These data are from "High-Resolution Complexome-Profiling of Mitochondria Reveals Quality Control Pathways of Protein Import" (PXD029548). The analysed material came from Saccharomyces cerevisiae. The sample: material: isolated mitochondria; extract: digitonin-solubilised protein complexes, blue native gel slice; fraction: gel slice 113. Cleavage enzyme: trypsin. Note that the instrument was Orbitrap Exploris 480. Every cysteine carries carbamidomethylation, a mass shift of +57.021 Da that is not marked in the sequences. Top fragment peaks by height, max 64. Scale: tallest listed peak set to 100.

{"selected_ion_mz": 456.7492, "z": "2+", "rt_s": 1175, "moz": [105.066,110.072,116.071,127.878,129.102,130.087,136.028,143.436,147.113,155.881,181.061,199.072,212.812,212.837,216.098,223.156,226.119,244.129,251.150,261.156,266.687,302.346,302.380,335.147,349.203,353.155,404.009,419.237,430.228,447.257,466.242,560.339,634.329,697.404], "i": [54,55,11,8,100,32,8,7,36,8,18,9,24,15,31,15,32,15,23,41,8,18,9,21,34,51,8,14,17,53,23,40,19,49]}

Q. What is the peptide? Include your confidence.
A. SQHISVNK, probability 0.99

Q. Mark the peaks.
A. immonium H (110.07), y1-H2O (129.10), y1-NH3 (130.09), y1 (147.11), b2-NH3 (199.07), b2 (216.10), internal HI-CO (223.16), y2-NH3 (244.13), internal HI (251.15), y2 (261.16), b3-H2O (335.15), y6^2+ (349.20), b3 (353.16), y4-NH3 (430.23), y4 (447.26), b4 (466.24), y5 (560.34), b6-H2O (634.33), y6 (697.40)

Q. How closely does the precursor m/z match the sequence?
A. Since the calculated m/z is 456.7485, the error works out to +1.5 ppm.

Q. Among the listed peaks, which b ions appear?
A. b2, b3 and b4.

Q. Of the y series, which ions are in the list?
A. y1, y2, y4, y5 and y6.